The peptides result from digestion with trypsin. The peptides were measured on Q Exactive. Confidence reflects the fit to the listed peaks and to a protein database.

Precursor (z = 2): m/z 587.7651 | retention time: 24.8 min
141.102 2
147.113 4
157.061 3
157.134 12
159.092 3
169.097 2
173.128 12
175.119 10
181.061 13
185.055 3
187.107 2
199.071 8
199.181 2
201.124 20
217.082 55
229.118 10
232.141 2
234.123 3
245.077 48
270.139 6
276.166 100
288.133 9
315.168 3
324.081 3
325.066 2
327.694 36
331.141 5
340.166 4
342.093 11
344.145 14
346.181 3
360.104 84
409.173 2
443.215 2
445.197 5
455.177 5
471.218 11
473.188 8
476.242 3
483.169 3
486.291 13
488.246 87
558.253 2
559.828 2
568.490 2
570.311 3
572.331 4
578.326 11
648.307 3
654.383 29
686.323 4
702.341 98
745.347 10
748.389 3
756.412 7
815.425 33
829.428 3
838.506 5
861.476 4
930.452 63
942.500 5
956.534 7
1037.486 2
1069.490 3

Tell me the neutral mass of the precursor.
In daltons, 1173.516, from (m/z − 1.00728) × 2.

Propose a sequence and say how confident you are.
DEDLDVPDTR, probability 99%

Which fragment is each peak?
{"175.119": "y1", "201.124": "int DL-CO", "217.082": "a2", "229.118": "int DL", "245.077": "b2", "276.166": "y2", "342.093": "b3-H2O", "344.145": "int DLD", "360.104": "b3", "443.215": "int DLDV", "455.177": "b4-H2O", "471.218": "y4-NH3", "473.188": "b4", "488.246": "y4", "702.341": "y6", "815.425": "y7", "930.452": "y8"}

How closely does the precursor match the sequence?
Error in ppm: +0.6 (calculated m/z 587.7648).